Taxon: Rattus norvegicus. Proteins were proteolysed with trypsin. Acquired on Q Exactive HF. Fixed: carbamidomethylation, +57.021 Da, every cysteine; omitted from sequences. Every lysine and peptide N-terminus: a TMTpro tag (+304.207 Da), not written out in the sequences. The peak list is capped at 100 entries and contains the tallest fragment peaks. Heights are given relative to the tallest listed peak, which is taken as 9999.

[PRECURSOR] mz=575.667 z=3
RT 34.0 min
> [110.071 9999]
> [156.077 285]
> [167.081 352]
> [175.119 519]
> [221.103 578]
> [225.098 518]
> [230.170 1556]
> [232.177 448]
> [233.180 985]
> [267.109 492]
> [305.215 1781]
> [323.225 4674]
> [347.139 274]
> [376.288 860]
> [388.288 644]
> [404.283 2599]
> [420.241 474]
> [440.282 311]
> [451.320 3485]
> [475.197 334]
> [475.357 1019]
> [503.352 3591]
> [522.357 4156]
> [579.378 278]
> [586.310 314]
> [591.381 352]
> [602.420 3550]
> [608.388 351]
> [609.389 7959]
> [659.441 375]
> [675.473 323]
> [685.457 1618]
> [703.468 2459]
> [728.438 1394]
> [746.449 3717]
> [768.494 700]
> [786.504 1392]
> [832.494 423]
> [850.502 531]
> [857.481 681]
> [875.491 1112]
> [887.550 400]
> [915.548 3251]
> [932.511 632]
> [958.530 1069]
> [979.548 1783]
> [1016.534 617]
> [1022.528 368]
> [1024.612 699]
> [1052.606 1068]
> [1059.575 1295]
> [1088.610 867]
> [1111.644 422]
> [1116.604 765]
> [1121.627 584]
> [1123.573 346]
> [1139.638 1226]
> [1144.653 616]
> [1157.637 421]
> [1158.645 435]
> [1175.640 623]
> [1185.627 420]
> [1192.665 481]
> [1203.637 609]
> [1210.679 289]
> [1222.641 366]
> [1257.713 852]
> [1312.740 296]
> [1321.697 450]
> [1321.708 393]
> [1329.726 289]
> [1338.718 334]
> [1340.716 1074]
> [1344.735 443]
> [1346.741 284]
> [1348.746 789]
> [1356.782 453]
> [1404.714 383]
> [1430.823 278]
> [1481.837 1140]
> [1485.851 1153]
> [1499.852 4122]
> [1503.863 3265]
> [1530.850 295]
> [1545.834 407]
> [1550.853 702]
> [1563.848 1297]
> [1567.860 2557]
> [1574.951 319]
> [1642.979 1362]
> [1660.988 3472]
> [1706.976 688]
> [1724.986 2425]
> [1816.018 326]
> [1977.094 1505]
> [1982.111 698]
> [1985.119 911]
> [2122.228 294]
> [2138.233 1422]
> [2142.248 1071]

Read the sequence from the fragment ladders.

Neutral precursor mass: 1723.979 Da, from m/z 575.667 at charge 3+.

Start at 19.018 (water plus a proton) and follow the y series from the C-terminus:
y1 451.320: +432.302 = K(+304.21)
y2 522.357: +71.037 = A
y3 609.389: +87.032 = S
y4 746.449: +137.060 = H
y5 875.491: +129.042 = E
y6 1022.528: +147.037 = M(+15.99)
y7 1123.573: +101.045 = T
y8 1222.641: +99.068 = V
y9 1321.708: +99.067 = V
Going from the last y ion to the whole peptide (MH+): 403.28 = V with the terminal +304.21

b fragments, read from the N-terminus, starting with one proton (1.007):
b1 404.283: +403.276 = V with the terminal +304.21
b2 503.352: +99.069 = V
b3 602.420: +99.068 = V
b4 703.468: +101.048 = T
b5 850.502: +147.034 = M(+15.99)
b6 979.548: +129.046 = E
b7 1116.604: +137.056 = H
b8 1203.637: +87.033 = S
From: last b ion; to: whole peptide (MH+ - H2O); difference: 503.34 = a gap that could be A + K(+304.21)

The spectrum is assigned to VVVTM[Oxidation]EHSAK, calculated mass 1723.979 Da.

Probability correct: 0.99
Identified fragments:
110.07  Imm-H
609.39  y3+
522.36  y2+
746.45  y4+
503.35  b2+
602.42  b3+
451.32  y1+
915.55  b6-CH4SO+
404.28  b1+
703.47  b4+
1724.99  p+
979.55  b6+
305.22  cleaved tag
685.46  b4-H2O+
728.44  y4-H2O+
786.50  b5-CH4SO+
1059.58  y7-CH4SO+
1139.64  b8-CH4SO+
875.49  y5+
958.53  y6-CH4SO+
1052.61  b7-CH4SO+
475.36  a2+
1088.61  a7+
376.29  a1+
1257.71  y9-CH4SO+
1116.60  b7+
857.48  y5-H2O+
1175.64  a8+
1203.64  b8+
850.50  b5+
225.10  internal HS
267.11  internal EH
1158.65  y8-CH4SO+
832.49  b5-H2O+
1185.63  b8-H2O+
1321.71  y9+
1022.53  y6+
1222.64  y8+
591.38  y3-H2O+
1123.57  y7+
675.47  a4+
1210.68  b9-CH4SO+